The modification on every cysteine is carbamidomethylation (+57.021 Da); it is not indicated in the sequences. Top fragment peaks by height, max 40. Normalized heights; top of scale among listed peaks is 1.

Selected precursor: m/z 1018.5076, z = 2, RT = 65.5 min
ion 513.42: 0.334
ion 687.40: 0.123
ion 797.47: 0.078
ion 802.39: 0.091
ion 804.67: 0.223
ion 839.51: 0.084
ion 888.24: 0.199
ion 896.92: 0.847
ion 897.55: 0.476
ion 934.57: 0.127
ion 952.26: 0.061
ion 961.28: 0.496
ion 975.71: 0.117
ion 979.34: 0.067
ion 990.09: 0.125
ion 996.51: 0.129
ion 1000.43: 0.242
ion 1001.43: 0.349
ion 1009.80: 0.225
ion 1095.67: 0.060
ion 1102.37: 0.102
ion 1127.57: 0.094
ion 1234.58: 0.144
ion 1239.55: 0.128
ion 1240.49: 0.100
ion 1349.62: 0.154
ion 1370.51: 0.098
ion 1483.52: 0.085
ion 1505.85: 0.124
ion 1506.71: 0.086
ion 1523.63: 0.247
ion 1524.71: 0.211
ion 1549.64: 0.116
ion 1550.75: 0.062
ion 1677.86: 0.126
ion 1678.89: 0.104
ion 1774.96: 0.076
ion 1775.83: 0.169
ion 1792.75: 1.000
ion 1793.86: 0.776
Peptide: DKPVIIMHGQDDTINDPK
ID confidence: 0.99
Mods: none
Elemental formula: C87H142N24O30S
Share of listed intensity explained: 51%
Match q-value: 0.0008
Organism: Saccharomyces cerevisiae
Observed mass: 2035.001 Da
Stretches of unproven order: K2-I5, G9-D11, T13-N15, D16-K18
Peaks accounted for:
- 687.40: y6
- 797.47: b7
- 802.39: y7
- 839.51: b15^2 or y15-H2O^2
- 896.92: y16^2 or b16^2
- 934.57: b8
- 952.26: y17-H2O^2
- 961.28: y17^2
- 1009.80: precursor-H2O^2
- 1102.37: y10
- 1234.58: b11
- 1239.55: y11
- 1240.49: y11 iso1
- 1349.62: b12
- 1370.51: y12
- 1483.52: y13
- 1677.86: b15
- 1678.89: b15 iso1
- 1775.83: b16-NH3 or y16-NH3
- 1792.75: y16 or b16

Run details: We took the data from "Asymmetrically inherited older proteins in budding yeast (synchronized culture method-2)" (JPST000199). The analysed material came from Saccharomyces cerevisiae. The study seeks yeast proteins whose older copies are preferentially retained by mother cells at division, which may contribute to replicative aging. Virgin G1 cells were grown through one synchronized cycle while newly synthesized proteins were labelled with stable-isotope amino acids; mother and daughter cells were then separated and their proteomes analysed in three datasets, each fractionated. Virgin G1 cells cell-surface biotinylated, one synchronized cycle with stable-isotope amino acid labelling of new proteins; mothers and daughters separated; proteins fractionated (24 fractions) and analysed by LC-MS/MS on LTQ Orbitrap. The peptides come from proteins digested with trypsin. Spectrometer: LTQ Orbitrap. Fragment tolerance: 0.5 m/z.